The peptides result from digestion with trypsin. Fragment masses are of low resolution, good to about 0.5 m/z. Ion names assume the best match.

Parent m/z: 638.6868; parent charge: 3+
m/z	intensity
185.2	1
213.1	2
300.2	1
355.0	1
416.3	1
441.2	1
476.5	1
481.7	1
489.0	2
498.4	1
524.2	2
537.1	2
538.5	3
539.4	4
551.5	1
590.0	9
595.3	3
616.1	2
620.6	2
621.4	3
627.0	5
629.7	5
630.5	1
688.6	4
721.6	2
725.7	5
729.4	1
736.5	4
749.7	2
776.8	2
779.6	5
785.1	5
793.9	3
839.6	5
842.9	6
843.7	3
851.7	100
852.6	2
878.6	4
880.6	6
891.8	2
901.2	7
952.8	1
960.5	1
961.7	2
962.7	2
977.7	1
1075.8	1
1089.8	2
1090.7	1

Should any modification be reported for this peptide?
Yes, the peptide bears a heavy SILAC label on R5 and a heavy SILAC label on K16.

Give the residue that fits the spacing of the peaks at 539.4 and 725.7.
Peak-to-peak difference 186.3; matches tryptophan (W), residue mass 186.1.

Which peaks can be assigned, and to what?
y5 539.4 | y6 725.7 | y7 839.6 | y10 2+ 590.0 | y14 2+ 851.7 | y15 2+ 901.2 | b6 736.5 | b8 962.7 | b9 1075.8 | b9 2+ 538.5 | b11 2+ 688.6 | b15 2+ 880.6 | y13-H2O 2+ 785.1

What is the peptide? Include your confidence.
LVDER[Label:13C(6)15N(4)]IPEINWVEGVK[Label:13C(6)15N(2)]
Assignment confidence: 99%
Close rivals: n/a

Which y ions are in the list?
y5, y6, y7, y10, y14 and y15.